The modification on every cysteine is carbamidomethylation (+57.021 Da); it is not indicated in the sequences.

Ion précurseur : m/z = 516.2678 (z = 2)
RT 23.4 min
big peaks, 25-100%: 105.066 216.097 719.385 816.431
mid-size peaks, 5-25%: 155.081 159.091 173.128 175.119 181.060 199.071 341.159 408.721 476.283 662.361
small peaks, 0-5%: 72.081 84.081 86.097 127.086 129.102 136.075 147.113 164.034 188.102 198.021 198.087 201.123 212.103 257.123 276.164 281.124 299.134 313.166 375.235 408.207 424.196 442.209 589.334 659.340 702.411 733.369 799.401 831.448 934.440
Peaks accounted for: 72.08 imm V, 127.09 int PG-CO, 155.08 int PG, 159.09 imm W, 173.13 int TV-CO, 175.12 y1, 188.10 a2, 198.09 b2-H2O, 199.07 b2-NH3, 201.12 int TV, 216.10 b2, 276.16 y2, 341.16 int PGW, 375.24 y3, 408.72 y7++, 442.21 int PGWT, 476.28 y4, 662.36 y5, 719.39 y6, 799.40 y7-NH3, 816.43 y7
Ranked matches:
#1 SQPGWTVTR	99%
Mods: none | Error: +1.4 ppm | Share of listed intensity explained: 73% | Backbone bonds with an ion: 7 of 8 | Measured neutral mass: 1030.521 Da

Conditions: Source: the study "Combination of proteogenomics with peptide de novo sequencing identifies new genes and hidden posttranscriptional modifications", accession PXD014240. Sample source (organism): Sordaria macrospora. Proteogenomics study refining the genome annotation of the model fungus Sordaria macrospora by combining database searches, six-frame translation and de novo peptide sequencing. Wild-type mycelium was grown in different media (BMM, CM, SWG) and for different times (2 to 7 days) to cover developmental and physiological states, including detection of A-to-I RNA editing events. Sample details: strain: R19027 (wild type); genotype: wild type; genome: PRJNA391581; material: mycelium; time: 7 days; medium: BMM liquid medium; method: trypsin digestion, pH 8. Peptides were produced with trypsin as the protease.